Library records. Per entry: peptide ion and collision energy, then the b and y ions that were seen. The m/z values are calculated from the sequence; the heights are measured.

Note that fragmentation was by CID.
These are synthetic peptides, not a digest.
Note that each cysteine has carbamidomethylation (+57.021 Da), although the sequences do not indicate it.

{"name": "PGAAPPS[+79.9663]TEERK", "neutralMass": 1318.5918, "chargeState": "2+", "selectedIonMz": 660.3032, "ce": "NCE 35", "moz": [226.12, 297.16, 394.21, 432.26, 463.70, 512.23, 547.75, 587.25, 611.78, 926.40, 1023.45], "RelativeIntensity": [30, 60, 10, 10, 60, 30, 30, 20, 999, 40, 50], "ion": ["b3", "b4", "b5", "y3", "y7(2+)", "y8(2+)", "y9(2+)", "b11(2+)", "y11(2+)", "y7", "y8"]}

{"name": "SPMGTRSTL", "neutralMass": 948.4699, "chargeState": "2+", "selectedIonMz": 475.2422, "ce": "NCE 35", "moz": [185.09, 233.15, 316.13, 317.68, 320.18, 359.17, 373.15, 383.20, 409.69, 431.73, 577.33, 630.30, 634.35, 717.33, 765.39, 818.38], "RelativeIntensity": [150, 100, 80, 20, 20, 50, 60, 589, 509, 519, 180, 70, 999, 70, 549, 140], "ion": ["b2", "y2", "b3", "y6(2+)", "y3", "b7(2+)", "b4", "y7(2+)", "b8(2+)", "y8(2+)", "y5", "b6", "y6", "b7", "y7", "b8"]}

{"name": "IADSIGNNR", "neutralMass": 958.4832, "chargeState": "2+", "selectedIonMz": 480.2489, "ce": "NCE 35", "moz": [175.12, 185.13, 289.16, 300.16, 387.19, 388.19, 403.20, 423.71, 460.23, 500.27, 557.29, 573.31, 660.34, 671.34, 775.37, 846.41], "RelativeIntensity": [20, 160, 30, 130, 160, 80, 90, 30, 999, 280, 40, 210, 190, 10, 639, 100], "ion": ["y1", "b2", "y2", "b3", "b4", "y7(2+)", "y3", "y8(2+)", "y4", "b5", "b6", "y5", "y6", "b7", "y7", "y8"]}